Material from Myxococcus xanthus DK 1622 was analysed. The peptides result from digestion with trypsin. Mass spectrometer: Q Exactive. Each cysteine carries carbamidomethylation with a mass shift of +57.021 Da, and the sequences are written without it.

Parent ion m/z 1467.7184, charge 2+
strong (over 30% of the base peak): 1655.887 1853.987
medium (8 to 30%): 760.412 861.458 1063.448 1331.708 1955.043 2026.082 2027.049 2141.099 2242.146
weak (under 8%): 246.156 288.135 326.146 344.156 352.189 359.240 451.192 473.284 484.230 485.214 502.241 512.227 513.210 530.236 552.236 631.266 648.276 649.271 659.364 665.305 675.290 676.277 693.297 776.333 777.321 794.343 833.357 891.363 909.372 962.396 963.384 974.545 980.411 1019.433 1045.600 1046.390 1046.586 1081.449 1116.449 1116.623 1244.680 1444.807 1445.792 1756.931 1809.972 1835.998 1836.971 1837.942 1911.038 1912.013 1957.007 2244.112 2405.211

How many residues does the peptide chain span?
It has 27 residues.

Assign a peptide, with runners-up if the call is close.
AGNTWYTDATPTPNLSQAALTTWNIAR (99%)

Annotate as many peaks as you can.
246.16 is y2, 288.14 is int(TW), 326.15 is b4-H2O, 344.16 is b4, 359.24 is y3, 473.28 is y4, 502.24 is a5, 512.23 is b5-H2O, 513.21 is b5-NH3, 530.24 is b5, 659.36 is y5, 665.31 is a6, 675.29 is b6-H2O, 676.28 is b6-NH3, 693.30 is b6, 760.41 is y6, 776.33 is b7-H2O, 777.32 is b7-NH3, 794.34 is b7, 861.46 is y7, 891.36 is b8-H2O, 909.37 is b8, 962.40 is b9-H2O, 963.38 is b9-NH3, 974.55 is y8, 980.41 is b9, 1063.45 is b10-H2O, 1081.45 is b10, 1116.62 is y10, 1244.68 is y11, 1331.71 is y12, 1655.89 is y15, 1756.93 is y16, 1836.97 is y17-NH3, 1853.99 is y17, 1955.04 is y18, 2026.08 is y19, 2141.10 is y20, 2242.15 is y21, 2405.21 is y22

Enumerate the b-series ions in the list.
b4, b5, b6, b7, b8, b9 and b10.